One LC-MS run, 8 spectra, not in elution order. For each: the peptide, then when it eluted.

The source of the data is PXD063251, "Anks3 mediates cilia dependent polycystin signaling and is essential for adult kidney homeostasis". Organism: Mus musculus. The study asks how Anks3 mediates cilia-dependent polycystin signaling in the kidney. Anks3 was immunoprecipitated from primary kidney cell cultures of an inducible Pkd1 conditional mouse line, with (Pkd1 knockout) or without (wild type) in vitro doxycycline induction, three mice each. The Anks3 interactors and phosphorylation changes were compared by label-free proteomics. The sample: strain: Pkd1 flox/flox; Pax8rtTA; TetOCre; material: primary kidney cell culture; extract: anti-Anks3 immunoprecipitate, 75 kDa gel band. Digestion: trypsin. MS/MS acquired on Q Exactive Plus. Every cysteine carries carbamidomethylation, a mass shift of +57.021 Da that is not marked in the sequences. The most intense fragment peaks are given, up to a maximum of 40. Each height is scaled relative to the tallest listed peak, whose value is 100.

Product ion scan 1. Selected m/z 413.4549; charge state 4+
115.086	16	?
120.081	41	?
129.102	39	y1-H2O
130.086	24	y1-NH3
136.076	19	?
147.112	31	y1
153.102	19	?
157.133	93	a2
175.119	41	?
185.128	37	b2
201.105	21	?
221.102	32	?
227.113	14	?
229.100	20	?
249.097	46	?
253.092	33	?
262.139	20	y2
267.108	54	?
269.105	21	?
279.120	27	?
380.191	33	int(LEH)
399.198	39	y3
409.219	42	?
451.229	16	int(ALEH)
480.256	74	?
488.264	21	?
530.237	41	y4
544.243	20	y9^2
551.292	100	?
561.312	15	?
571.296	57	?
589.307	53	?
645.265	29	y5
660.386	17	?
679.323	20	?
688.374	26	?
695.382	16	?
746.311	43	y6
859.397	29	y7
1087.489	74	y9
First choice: IALEHPMLTDMHDK (confidence 99%)
Recorded at 75.1 min

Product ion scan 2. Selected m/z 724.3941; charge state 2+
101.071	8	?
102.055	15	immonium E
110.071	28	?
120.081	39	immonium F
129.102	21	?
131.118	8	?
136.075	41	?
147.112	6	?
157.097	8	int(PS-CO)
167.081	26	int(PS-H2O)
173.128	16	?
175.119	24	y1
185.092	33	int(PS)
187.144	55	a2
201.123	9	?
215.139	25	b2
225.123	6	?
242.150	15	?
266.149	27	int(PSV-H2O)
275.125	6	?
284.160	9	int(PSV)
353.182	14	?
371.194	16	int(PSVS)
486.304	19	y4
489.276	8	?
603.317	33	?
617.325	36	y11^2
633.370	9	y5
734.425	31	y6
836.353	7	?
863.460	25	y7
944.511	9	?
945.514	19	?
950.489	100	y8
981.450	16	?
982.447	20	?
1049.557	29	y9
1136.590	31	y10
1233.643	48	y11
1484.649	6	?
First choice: TLPSVSETFPTLR (confidence 99%)
Recorded at 115.3 min

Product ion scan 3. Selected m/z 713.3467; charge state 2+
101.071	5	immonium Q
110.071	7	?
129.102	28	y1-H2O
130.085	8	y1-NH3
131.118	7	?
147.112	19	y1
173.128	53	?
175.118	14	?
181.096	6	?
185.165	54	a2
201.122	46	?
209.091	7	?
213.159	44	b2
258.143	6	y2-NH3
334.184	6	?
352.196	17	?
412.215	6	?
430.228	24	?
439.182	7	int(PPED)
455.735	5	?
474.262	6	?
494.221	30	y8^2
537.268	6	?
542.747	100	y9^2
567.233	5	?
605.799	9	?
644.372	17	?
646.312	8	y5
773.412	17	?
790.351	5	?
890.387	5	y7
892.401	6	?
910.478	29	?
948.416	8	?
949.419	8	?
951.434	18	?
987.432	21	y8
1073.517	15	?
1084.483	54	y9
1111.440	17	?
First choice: VLEPPEDQENQK (confidence 99%)
Recorded at 42.1 min

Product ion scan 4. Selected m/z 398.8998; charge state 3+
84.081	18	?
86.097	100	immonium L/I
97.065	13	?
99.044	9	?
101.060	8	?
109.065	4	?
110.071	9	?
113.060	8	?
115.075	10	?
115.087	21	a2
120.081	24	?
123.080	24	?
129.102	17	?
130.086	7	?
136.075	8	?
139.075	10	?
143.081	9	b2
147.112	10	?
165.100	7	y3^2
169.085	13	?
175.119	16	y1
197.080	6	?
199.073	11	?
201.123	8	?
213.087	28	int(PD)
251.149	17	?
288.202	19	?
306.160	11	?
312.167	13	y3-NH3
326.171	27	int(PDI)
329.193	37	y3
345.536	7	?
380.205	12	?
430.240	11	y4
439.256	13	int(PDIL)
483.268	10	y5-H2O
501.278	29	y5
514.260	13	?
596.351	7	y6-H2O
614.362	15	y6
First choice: AAPDILIATPGR (confidence 99%)
Recorded at 90.4 min

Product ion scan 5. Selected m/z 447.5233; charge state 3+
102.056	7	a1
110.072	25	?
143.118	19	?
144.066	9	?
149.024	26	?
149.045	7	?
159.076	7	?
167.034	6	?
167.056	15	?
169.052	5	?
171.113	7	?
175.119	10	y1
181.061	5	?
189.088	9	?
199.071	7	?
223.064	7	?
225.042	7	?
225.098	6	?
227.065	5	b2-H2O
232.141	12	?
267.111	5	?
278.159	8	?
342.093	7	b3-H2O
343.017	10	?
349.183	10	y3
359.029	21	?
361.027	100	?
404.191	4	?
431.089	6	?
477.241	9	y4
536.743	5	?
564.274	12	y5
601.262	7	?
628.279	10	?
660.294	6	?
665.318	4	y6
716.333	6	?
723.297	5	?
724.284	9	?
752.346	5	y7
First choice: EDDASASTSQSSR (confidence 99%)
Recorded at 19.3 min

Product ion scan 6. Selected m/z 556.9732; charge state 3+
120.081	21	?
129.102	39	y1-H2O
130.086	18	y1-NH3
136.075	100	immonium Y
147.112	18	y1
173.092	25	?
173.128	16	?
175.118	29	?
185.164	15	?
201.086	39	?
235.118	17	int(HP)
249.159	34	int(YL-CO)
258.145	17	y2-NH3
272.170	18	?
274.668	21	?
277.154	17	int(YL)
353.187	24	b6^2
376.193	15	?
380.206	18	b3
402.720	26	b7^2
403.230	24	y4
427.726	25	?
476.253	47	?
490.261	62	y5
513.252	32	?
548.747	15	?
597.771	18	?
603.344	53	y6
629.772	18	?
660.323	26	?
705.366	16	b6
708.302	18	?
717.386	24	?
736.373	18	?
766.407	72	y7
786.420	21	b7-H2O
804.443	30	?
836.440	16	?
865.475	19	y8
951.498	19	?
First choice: NKHPVEVVYLSGAQK (confidence 99%)
Recorded at 60.2 min

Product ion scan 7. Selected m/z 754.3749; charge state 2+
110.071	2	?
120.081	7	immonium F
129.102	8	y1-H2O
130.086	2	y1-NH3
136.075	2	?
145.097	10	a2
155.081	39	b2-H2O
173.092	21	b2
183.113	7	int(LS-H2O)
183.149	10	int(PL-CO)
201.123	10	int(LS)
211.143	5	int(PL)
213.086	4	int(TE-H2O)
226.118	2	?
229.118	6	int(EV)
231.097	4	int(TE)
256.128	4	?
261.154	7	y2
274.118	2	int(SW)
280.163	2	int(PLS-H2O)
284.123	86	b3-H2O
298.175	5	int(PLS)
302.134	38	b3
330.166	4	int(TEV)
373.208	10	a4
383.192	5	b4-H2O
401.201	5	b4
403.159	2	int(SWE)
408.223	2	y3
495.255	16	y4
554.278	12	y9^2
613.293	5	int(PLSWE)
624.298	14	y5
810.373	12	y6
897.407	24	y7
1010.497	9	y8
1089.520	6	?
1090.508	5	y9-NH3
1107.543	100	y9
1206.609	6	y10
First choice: ATEVPLSWESFNK (confidence 99%)
Recorded at 111.5 min

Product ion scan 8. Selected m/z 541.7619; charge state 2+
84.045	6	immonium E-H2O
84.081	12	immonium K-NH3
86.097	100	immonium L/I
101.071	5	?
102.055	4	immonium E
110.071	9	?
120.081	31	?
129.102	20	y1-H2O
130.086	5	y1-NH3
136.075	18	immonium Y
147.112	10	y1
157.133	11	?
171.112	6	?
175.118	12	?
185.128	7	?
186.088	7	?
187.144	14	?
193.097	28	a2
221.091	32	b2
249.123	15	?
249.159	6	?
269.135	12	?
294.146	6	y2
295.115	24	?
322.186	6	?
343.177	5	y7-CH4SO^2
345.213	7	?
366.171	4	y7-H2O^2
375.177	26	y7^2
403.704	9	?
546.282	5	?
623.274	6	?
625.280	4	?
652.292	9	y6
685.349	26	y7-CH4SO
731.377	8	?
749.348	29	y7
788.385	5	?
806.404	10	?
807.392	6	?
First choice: GYLPGTAEM[Oxidation]K (confidence 98%)
Recorded at 49.7 min